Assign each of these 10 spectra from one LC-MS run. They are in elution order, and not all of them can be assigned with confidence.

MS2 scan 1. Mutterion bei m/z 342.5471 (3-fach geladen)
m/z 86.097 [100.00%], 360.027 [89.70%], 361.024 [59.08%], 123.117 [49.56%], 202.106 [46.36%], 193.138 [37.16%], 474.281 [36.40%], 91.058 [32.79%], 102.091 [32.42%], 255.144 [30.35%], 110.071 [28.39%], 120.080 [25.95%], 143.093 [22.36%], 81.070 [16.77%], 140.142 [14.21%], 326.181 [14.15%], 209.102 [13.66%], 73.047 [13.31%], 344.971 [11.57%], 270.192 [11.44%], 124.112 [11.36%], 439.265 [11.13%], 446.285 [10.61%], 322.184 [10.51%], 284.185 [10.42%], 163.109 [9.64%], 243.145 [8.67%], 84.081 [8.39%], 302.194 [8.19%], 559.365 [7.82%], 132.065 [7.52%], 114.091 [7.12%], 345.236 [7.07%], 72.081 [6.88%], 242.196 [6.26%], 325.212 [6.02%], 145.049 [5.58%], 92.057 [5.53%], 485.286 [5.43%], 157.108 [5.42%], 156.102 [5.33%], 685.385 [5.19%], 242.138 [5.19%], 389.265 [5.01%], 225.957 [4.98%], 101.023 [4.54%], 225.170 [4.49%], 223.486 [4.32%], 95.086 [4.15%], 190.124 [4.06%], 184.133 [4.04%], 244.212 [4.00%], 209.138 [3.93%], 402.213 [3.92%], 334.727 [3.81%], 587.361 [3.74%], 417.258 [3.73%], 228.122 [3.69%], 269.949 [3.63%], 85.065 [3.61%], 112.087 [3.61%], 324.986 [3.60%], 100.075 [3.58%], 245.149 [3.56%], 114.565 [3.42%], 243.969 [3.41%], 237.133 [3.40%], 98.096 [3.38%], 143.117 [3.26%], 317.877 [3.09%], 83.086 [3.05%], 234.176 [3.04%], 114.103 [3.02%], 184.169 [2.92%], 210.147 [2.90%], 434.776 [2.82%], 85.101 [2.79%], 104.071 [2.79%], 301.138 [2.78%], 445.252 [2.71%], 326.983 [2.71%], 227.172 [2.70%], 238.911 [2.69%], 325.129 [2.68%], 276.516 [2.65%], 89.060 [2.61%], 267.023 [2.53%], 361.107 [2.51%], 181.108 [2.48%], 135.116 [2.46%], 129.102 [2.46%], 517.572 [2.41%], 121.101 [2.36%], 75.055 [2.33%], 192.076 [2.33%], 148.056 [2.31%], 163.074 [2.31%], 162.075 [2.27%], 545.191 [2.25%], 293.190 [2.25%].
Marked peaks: y2 +HV (255.144) | y3 +A (326.181) | y4 +L (439.265) | b2 +RL (270.192) | b3 +F (417.258) | b4 +G (474.281) | b5 +I (587.361) | y1-H2O (100.075) | y2-H2O (237.133) | a2 (242.196) | a3 (389.265) | a4 (446.285) | a5 (559.365) | internal LAH (322.184) | imm V (72.081) | imm L/I (86.097) | imm H (110.071) | imm R-NH3 (112.087) | imm F (120.080)
Suggested sequence: RLFGILAHV
Match confidence: high

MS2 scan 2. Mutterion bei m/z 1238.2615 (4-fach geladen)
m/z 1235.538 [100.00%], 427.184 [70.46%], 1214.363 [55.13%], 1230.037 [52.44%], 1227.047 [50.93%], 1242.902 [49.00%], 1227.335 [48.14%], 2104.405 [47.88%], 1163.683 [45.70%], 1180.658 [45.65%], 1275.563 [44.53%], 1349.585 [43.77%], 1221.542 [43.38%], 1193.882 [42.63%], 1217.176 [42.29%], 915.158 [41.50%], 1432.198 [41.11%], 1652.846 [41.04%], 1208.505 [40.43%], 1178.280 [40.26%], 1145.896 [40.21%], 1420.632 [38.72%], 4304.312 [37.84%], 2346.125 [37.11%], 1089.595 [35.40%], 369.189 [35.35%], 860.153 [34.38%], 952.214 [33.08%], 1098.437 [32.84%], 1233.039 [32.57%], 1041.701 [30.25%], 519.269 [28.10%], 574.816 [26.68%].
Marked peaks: none made
Suggested sequence: unknown

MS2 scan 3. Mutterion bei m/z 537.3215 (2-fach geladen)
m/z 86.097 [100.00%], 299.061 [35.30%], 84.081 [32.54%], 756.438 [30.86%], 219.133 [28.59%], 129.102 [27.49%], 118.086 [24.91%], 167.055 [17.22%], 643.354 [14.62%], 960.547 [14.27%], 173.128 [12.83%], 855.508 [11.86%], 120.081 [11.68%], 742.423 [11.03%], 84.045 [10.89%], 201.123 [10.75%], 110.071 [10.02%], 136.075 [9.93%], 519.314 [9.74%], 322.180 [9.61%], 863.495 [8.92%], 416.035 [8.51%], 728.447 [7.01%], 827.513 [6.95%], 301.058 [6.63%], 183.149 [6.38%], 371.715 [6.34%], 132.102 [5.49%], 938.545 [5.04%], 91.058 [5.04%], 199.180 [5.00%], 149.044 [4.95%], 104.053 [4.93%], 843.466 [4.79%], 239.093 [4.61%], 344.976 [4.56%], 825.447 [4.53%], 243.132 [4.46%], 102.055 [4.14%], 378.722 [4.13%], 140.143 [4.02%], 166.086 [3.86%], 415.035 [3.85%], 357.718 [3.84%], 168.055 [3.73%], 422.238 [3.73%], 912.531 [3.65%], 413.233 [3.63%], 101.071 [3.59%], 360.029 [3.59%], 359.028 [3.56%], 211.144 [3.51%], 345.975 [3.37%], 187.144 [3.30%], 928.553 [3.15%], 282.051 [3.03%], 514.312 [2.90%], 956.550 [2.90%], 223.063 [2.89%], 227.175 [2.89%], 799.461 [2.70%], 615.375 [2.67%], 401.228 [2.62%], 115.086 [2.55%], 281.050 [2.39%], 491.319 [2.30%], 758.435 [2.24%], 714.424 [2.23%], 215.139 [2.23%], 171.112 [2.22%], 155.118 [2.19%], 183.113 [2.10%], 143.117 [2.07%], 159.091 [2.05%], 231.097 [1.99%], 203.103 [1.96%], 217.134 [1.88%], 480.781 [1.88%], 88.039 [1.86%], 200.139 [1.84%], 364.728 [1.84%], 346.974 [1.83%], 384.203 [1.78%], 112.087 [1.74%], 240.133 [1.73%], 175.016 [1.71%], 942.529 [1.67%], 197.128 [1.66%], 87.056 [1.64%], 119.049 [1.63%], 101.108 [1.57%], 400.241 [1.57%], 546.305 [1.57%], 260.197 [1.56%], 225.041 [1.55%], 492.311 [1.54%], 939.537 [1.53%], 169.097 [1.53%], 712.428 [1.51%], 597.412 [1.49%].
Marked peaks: y1 +V (118.086) | y2 +T (219.133) | y7 (863.495) | y8 +P (960.547) | y8 2+ (480.781) | b2 +LP (211.144) | b4 +FR (514.312) | b6 +LE (756.438) | b6 2+ (378.722) | b7 +V (855.508) | b8 +T (956.550) | y2-H2O (201.123) | y8-H2O (942.529) | b8-H2O (938.545) | a2 (183.149) | a6 (728.447) | a7 (827.513) | a8 (928.553) | internal PFR (401.228) | internal FRLE (546.305) | internal PFRLE (643.354) | internal PFRLEV (742.423) | imm E-H2O (84.045) | imm L/I (86.097) | imm E (102.055) | imm R-NH3 (112.087) | imm F (120.081)
Suggested sequence: LPFRLEVTV
Match confidence: fairly high

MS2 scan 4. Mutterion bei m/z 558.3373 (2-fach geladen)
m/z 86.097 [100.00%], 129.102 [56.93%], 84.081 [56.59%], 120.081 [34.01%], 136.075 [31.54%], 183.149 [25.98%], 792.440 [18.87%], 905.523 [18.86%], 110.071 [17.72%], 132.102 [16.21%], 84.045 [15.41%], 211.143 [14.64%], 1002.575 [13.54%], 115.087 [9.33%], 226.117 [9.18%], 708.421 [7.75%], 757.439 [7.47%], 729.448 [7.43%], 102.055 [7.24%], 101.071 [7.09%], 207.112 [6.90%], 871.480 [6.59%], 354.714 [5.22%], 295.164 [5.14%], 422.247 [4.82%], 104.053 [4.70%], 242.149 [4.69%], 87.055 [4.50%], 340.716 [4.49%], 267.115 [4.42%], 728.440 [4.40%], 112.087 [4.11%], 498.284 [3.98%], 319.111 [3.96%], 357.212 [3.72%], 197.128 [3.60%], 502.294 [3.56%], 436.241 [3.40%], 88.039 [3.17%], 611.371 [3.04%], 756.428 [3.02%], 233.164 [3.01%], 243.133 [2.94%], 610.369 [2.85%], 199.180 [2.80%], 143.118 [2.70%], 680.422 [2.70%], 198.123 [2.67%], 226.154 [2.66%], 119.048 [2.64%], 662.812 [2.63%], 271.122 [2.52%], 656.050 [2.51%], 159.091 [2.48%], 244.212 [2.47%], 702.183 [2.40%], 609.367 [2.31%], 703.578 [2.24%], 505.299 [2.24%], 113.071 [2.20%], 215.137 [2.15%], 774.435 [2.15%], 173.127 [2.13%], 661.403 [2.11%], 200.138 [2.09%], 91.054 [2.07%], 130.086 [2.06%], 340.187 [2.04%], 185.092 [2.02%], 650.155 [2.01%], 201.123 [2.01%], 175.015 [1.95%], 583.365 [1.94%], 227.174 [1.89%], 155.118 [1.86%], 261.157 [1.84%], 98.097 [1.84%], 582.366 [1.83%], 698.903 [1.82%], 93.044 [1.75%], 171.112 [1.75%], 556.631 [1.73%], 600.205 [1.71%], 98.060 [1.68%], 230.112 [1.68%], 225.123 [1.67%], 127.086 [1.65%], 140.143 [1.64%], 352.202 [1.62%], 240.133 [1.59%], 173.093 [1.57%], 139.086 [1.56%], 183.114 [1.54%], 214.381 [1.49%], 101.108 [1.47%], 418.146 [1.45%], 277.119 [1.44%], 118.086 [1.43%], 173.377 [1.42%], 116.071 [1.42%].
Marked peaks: y1 +I (132.102) | y2 +Y (295.164) | y4 +PL (505.299) | y5 +R (661.403) | y6 +M (792.440) | y7 +L (905.523) | y8 +P (1002.575) | b2 +IP (211.143) | b5 +LMR (611.371) | b6 +P (708.421) | b6 2+ (354.714) | a2 (183.149) | a6 (680.422) | internal PLMR (498.284) | imm L/I (86.097) | imm M (104.053) | imm R-NH3 (112.087) | imm Y (136.075)
Suggested sequence: IPLMRPLYI
Match confidence: high

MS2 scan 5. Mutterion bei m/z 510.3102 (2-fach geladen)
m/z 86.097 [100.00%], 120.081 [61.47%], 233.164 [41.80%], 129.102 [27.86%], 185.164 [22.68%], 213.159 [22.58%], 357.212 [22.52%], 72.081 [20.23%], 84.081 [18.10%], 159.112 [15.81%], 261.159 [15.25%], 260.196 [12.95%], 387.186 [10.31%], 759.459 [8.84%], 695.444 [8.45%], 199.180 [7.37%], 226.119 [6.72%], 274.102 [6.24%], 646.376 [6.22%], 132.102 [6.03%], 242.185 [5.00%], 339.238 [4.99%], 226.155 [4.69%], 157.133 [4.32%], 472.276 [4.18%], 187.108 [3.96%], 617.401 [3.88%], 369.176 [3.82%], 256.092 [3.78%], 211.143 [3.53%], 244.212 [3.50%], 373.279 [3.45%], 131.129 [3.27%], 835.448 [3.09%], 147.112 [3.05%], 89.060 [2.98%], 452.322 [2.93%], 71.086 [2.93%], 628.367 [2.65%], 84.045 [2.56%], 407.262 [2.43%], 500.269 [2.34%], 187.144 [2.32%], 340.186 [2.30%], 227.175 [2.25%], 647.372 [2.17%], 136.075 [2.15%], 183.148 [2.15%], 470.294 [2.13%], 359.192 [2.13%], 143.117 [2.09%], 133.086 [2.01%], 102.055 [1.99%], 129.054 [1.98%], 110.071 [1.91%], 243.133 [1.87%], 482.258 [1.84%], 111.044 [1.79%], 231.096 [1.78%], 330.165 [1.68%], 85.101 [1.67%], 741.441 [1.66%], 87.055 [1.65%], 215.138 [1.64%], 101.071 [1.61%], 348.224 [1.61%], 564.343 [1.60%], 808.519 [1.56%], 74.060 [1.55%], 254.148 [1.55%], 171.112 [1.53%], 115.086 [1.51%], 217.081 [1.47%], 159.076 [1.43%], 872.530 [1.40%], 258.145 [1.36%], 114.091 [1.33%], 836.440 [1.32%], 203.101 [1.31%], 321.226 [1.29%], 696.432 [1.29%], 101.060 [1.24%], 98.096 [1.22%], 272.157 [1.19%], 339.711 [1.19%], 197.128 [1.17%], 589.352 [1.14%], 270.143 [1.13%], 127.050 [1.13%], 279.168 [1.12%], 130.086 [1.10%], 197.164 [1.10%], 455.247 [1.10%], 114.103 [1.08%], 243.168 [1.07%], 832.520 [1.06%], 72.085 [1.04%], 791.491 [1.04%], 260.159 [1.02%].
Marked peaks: y1 +L (132.102) | y2 +K (260.196) | y3 +I (373.279) | y5 +SE (589.352) | y6 +G (646.376) | y7 +L (759.459) | b2 +FL (261.159) | y1-H2O (114.091) | y2-H2O (242.185) | y2-NH3 (243.168) | y6-H2O (628.367) | y7-H2O (741.441) | a2 (233.164) | internal LG-CO (143.117) | internal LG (171.112) | internal LL-CO (199.180) | internal EI-CO (215.138) | internal SE (217.081) | internal LL (227.175) | internal EI (243.133) | internal GSE-H2O (256.092) | internal LGS (258.145) | internal GSE (274.102) | internal SEI (330.165) | internal LGSE (387.186) | imm E-H2O (84.045) | imm K-NH3 (84.081) | imm L/I (86.097) | imm E (102.055) | imm F (120.081)
Suggested sequence: FLLGSEIKL
Match confidence: high

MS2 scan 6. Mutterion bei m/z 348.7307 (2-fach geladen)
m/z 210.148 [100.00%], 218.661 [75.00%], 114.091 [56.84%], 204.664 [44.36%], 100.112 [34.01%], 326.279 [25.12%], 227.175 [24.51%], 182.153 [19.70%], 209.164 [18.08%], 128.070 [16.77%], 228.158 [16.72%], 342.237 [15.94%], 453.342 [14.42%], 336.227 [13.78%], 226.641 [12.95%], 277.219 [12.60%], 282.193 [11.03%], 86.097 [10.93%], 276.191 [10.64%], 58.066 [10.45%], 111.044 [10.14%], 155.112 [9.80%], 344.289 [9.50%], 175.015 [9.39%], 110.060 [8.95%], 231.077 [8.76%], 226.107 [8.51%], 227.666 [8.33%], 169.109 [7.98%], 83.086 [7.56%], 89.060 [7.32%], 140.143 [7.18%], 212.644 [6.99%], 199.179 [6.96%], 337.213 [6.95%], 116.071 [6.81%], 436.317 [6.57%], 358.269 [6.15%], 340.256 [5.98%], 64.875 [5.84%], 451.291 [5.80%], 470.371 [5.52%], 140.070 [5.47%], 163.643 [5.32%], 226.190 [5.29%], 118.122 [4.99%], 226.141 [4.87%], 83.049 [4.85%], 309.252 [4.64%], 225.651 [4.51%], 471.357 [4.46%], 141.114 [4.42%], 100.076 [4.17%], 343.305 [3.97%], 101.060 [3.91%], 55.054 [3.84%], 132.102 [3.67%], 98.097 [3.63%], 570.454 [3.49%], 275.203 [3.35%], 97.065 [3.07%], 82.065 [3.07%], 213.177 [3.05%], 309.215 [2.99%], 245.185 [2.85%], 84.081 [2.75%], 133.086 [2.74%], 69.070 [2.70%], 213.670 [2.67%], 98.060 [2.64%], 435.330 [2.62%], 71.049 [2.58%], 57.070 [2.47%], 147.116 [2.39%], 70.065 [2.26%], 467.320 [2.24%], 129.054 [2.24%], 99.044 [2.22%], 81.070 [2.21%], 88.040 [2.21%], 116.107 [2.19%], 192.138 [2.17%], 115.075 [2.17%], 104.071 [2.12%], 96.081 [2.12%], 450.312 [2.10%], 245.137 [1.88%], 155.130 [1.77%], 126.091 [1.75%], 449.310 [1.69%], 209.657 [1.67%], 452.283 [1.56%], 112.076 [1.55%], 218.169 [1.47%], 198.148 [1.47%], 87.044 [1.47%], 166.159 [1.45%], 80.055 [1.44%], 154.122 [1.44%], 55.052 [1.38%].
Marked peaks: none made
Suggested sequence: no reliable match

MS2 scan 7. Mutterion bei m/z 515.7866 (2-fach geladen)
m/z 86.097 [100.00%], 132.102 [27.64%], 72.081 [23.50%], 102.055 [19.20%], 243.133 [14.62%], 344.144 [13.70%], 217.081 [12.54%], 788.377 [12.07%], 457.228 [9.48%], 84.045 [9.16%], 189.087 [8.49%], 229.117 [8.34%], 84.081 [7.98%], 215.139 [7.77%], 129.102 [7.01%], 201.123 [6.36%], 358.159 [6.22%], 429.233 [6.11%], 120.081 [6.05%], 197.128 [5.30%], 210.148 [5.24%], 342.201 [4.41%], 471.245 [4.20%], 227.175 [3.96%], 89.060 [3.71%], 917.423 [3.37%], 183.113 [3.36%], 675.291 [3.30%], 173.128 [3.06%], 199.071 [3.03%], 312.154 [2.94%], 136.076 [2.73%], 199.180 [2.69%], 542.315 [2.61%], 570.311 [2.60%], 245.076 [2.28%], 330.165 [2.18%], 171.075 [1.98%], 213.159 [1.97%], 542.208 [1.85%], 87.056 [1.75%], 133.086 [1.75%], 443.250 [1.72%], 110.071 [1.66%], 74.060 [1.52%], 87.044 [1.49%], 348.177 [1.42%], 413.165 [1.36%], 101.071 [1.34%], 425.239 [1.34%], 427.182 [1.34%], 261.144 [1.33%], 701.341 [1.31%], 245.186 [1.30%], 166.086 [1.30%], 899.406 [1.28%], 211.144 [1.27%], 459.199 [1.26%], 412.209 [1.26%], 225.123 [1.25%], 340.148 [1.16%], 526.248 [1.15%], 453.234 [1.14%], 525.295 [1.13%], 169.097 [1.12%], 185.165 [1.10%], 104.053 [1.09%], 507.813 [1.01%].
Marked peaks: y1 +L (132.102) | y2 +E (261.144) | y3 +S (348.177) | b2 +VE (229.117) | b3 +D (344.144) | b4 +L (457.228) | b5 +I (570.311) | y2-H2O (243.133) | y3-H2O (330.165) | y4-H2O (443.250) | a2 (201.123) | a4 (429.233) | a5 (542.315) | internal SE-CO (189.087) | internal SE-H2O (199.071) | internal LI-CO (199.180) | internal SE (217.081) | internal LI (227.175) | internal ED (245.076) | internal EDL-H2O (340.148) | internal DLI (342.201) | internal EDL (358.159) | internal EDLI (471.245) | imm V (72.081) | imm E-H2O (84.045) | imm L/I (86.097) | imm E (102.055)
Suggested sequence: VEDLIISEL
Match confidence: high

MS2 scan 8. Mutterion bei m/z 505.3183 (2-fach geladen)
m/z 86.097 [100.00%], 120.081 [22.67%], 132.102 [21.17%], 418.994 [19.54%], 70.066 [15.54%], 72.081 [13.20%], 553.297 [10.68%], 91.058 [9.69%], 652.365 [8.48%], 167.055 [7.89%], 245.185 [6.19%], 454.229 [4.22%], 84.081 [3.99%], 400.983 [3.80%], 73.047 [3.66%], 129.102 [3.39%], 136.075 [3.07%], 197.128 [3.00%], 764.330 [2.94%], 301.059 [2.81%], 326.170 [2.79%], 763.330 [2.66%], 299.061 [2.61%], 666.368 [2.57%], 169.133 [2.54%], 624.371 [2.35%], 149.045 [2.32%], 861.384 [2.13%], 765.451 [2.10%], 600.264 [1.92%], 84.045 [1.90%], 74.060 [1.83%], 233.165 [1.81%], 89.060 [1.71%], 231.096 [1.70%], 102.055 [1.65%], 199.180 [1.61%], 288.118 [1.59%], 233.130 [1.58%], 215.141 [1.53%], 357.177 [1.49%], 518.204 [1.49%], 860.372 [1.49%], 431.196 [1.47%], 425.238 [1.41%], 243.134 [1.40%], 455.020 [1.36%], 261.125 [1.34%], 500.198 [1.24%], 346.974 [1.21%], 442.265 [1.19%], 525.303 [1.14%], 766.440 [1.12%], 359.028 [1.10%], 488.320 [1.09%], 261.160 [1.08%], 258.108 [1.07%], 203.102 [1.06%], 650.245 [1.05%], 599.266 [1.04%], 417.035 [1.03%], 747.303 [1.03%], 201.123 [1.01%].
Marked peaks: y1 +I (132.102) | y2 +L (245.185) | b2 +VP (197.128) | b4 +VE (425.238) | b5 +Q (553.297) | b6 +V (652.365) | b7 +L (765.451) | a2 (169.133) | a5 (525.303) | a6 (624.371) | internal EQ (258.108) | internal PVE (326.170) | internal VEQ (357.177) | internal PVEQ (454.229) | imm P (70.066) | imm V (72.081) | imm E-H2O (84.045) | imm L/I (86.097) | imm E (102.055)
Suggested sequence: VPVEQVLLI
Match confidence: high

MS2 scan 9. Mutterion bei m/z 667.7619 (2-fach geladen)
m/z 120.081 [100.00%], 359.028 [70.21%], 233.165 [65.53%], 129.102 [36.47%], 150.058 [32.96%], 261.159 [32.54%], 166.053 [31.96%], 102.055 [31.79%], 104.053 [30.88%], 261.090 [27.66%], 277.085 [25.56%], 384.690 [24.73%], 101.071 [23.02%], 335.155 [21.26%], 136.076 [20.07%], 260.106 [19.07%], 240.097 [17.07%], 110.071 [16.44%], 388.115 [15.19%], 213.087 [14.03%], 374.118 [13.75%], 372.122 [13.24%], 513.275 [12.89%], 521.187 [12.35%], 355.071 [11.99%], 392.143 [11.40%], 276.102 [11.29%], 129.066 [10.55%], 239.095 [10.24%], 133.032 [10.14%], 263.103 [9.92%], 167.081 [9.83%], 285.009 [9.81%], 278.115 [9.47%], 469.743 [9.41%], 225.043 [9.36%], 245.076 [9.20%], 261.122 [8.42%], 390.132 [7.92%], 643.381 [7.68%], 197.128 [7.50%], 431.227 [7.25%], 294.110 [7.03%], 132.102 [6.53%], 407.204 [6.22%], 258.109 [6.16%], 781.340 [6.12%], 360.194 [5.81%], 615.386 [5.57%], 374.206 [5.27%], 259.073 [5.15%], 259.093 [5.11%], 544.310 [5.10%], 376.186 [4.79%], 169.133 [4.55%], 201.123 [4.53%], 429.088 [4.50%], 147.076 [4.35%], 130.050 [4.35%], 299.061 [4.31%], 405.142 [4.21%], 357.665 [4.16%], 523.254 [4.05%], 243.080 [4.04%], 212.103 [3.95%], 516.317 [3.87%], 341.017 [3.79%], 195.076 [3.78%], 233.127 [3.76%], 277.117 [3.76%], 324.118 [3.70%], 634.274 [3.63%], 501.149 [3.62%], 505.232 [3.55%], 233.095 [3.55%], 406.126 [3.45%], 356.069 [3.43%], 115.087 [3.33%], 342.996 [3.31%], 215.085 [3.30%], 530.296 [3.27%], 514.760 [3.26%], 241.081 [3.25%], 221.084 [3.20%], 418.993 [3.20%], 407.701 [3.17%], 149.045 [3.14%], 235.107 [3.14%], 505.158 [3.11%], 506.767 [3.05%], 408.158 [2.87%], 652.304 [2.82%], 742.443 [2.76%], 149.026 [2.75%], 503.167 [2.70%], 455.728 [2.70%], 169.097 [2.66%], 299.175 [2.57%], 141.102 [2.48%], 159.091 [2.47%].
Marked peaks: none made
Suggested sequence: no reliable match

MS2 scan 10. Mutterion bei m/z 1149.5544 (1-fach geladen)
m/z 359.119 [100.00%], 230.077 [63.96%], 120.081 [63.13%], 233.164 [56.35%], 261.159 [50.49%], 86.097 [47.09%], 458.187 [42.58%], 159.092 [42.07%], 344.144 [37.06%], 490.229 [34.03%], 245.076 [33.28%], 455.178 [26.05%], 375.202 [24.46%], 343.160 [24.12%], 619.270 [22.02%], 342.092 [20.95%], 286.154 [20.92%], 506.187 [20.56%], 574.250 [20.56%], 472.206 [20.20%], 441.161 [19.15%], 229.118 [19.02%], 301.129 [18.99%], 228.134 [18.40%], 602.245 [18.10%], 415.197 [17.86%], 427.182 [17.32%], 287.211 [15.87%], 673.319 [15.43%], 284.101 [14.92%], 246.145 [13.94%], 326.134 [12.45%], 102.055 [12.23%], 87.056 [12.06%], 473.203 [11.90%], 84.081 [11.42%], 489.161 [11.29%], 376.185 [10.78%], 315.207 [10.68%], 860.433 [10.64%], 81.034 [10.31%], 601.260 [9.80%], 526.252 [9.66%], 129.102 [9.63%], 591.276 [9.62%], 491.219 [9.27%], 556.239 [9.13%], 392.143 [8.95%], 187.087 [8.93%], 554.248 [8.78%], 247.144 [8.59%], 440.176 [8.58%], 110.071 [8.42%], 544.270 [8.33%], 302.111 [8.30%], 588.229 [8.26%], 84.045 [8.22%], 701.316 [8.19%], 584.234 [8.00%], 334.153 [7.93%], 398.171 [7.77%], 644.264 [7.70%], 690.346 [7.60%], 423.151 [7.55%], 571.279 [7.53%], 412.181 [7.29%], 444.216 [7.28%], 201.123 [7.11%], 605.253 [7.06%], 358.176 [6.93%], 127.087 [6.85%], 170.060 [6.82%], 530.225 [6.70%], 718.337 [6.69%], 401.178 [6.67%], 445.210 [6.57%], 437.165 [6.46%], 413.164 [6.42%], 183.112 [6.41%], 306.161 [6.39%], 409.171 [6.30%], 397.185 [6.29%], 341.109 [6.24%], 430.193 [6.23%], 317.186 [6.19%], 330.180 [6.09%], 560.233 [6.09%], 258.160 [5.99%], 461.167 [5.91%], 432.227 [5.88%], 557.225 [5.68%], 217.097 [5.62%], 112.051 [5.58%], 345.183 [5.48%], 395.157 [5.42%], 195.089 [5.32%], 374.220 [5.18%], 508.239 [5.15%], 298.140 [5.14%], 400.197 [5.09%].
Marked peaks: y2 +NL (246.145) | y3 +W (432.227) | b2 +FL (261.159) | b3 +N (375.202) | b4 +D (490.229) | b5 +E (619.270) | b6 +V (718.337) | y2-H2O (228.134) | b4-NH3 (473.203) | b5-H2O (601.260) | b5-NH3 (602.245) | b6-NH3 (701.316) | a2 (233.164) | a5 (591.276) | a6 (690.346) | internal DEV-H2O (326.134) | internal NDE-H2O (341.109) | internal LND (343.160) | internal DEV (344.144) | internal NDE (359.119) | internal EVW-H2O (397.185) | internal VWN (400.197) | internal EVW (415.197) | internal NDEV (458.187) | internal LNDE (472.206) | internal DEVW (530.225) | imm E-H2O (84.045) | imm L/I (86.097) | imm N (87.056) | imm E (102.055) | imm F (120.081) | imm W (159.092)
Suggested sequence: FLNDEVWNL
Match confidence: high

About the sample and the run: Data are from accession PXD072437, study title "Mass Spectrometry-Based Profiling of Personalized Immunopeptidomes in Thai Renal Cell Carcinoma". Sample origin: Homo sapiens. Experimental condition: material: kidney tumour tissue; clinical group: renal cell carcinoma; extract: HLA class I immunopeptides (W6/32 immunoprecipitation); fraction: 8. There was no protease digestion in this experiment. Spectra were acquired on Q Exactive HF.